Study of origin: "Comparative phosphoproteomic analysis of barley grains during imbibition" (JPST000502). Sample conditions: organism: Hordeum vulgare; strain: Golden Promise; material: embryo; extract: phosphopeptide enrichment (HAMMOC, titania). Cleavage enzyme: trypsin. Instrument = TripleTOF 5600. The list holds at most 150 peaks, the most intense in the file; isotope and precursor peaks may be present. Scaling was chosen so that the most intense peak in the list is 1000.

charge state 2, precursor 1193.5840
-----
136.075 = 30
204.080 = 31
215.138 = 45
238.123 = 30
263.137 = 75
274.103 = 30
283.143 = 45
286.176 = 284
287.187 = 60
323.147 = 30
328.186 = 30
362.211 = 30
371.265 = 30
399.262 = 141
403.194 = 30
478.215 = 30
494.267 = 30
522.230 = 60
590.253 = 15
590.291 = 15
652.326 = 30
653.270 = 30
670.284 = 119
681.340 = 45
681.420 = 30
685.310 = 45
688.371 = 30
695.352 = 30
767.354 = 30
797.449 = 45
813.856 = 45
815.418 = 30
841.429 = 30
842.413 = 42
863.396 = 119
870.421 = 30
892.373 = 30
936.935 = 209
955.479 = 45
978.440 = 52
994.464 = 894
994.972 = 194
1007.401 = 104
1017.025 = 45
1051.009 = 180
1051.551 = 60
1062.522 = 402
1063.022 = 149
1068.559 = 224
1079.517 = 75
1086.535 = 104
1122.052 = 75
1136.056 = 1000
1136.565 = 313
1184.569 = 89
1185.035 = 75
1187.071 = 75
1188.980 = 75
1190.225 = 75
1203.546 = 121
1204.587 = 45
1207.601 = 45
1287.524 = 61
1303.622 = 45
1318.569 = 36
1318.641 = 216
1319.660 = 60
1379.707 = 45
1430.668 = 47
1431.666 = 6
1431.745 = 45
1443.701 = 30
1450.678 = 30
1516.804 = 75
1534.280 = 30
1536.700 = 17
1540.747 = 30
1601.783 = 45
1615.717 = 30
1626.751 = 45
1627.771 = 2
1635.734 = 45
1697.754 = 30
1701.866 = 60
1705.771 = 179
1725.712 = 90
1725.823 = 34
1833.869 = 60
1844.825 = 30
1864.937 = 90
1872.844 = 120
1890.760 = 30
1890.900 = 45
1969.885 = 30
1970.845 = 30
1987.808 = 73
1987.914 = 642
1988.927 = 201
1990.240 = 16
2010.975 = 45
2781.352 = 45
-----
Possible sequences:
1) TLALPGQC(+57.02)NLPTIHGGAYC(+57.02)VFP: 0.99
Matched intensity: 69%
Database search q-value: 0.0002
Neutral mass: 2385.153 Da
Peaks accounted for: y_2 +FP 263.14, y_3 +V 362.21, y_4 +C(+57.02) 522.23, y_5 +Y 685.31, y_12 1318.64, y_15 +C(+57.02)NL 1705.77, y_16 +Q 1833.87, y_17 +G 1890.90, y_18 +P 1987.91, y_18 2+ 994.46, y_19 2+ +L 1051.01, y_20 2+ +A 1086.54, b_2 +TL 215.14, b_3 +A 286.18, b_4 +L 399.26, b_8 841.43, b_9 +N 955.48, b_10 +L 1068.56, b_14 1516.80, b_17 +GGA 1701.87, b_18 +Y 1864.94, b_20 2+ +C(+57.02)V 1062.52, b_21 2+ +F 1136.06, y_11-H2O 1203.55, y_17-H2O 1872.84, y_17-H2O 2+ 936.94, y_18-H2O 1969.89, a_4 371.27, p-H2O 2+ 1184.57, PGQ internal 283.14, HGGA internal 323.15, immonium Y 136.08, y_18 2+ iso1 994.97, b_20 2+ iso1 1063.02, b_21 2+ iso1 1136.57, y_18 iso1 1988.93